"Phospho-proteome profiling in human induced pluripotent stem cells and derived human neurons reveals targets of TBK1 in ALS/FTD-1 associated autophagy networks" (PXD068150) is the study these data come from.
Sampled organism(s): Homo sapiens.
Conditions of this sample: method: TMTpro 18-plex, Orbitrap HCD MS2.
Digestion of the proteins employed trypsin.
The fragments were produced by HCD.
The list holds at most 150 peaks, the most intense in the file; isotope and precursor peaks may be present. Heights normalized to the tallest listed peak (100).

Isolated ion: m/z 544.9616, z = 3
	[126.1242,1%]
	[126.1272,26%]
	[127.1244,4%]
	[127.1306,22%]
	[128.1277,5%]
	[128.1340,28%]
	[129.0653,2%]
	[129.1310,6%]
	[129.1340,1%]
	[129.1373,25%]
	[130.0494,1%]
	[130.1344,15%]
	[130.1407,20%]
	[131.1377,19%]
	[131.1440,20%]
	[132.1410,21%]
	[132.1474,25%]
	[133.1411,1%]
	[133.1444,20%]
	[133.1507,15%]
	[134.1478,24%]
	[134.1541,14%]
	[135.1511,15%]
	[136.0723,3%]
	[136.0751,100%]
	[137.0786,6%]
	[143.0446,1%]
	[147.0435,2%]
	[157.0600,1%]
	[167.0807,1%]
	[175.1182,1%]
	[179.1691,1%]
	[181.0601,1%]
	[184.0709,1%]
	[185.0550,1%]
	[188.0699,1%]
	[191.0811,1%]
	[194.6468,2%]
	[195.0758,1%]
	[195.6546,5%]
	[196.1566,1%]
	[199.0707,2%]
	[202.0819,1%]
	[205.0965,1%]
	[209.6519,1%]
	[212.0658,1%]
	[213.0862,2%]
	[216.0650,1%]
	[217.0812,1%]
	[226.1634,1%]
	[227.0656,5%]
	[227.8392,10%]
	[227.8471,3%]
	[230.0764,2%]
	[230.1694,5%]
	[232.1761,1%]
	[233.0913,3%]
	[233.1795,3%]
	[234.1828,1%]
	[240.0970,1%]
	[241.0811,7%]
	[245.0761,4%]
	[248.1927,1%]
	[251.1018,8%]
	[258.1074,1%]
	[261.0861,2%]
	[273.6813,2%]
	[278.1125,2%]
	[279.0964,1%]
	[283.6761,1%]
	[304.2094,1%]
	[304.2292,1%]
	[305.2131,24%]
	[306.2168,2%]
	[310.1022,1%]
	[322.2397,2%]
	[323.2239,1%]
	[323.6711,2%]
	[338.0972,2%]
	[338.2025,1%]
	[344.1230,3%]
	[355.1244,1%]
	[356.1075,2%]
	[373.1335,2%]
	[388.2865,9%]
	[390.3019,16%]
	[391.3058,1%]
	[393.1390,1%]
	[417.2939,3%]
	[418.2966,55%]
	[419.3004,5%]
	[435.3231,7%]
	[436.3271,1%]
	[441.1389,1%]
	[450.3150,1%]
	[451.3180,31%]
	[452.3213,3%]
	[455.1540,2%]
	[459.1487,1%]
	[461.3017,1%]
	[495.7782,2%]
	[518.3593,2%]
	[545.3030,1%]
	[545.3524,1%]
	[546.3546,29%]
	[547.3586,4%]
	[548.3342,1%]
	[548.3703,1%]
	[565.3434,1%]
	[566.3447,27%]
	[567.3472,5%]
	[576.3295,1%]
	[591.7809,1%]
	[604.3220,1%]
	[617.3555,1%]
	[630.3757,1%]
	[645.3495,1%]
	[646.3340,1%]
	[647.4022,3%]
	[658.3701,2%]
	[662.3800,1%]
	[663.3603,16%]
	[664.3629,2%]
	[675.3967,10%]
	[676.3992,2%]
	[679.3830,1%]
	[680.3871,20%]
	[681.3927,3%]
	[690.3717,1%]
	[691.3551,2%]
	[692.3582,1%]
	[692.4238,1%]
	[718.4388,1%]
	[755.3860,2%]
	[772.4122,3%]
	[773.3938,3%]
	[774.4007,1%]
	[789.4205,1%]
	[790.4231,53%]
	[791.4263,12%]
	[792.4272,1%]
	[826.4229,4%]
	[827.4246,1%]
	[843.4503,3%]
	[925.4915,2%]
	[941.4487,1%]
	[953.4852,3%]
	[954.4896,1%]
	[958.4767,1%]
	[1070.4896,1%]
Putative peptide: [+304.2071]-IQEDYNDK[+304.2071] (firm)
Monoisotopic mass: 1631.8652 Da; Error: -1.4 ppm; Explained intensity: 83%; Bond coverage: 6 of 7; From protein: Gamma-tubulin complex component 2 (TUBGCP2, Q9BSJ2); Neutral mass: 1631.863 Da
Identified fragments:
tag reporter 126.12
tag reporter 126.13
tag reporter 127.12
tag reporter 127.13
tag reporter 128.13
tag reporter 128.13
tag reporter 129.13
tag reporter 129.13
tag reporter 129.14
tag reporter 130.13
tag reporter 130.14
tag reporter 131.14
tag reporter 131.14
tag reporter 132.14
tag reporter 132.15
tag reporter 133.14
tag reporter 133.14
tag reporter 133.15
tag reporter 134.15
tag reporter 134.15
tag reporter 135.15
imm(Y) 136.08
imm(Y) isotope 137.08
int(ND-CO) 202.08
int(ED-CO) 217.08
y1^2+ 226.16
int(ED-H2O) 227.07
int(ND) 230.08
int(QE-H2O) 240.10
int(ED) 245.08
int(DY-CO) 251.10
int(QE) 258.11
int(YN) 278.11
int(DY) 279.10
y2^2+ 283.68
cleaved tag 305.21
cleaved tag isotope 306.22
int(QED-H2O) 355.12
int(QED) 373.13
a1 390.30
a1 isotope 391.31
int(DYN) 393.14
b1 418.30
b1 isotope 419.30
y1 451.32
y1 isotope 452.32
a2 518.36
y2-H2O 548.33
y2 566.34
y2 isotope 567.35
a3 647.40
b3-NH3 658.37
y3-H2O 662.38
y3-NH3 663.36
y3-NH3 isotope 664.36
b3 675.40
b3 isotope 676.40
y3 680.39
y3 isotope 681.39
b4-H2O 772.41
b4-NH3 773.39
b4-NH3 isotope 774.40
b4 790.42
b4 isotope 791.43
b4 2nd isotope 792.43
y4-NH3 826.42
y4-NH3 isotope 827.42
y4 843.45
a5 925.49
y5-NH3 941.45
b5 953.49
b5 isotope 954.49
y5 958.48
y6-NH3 1070.49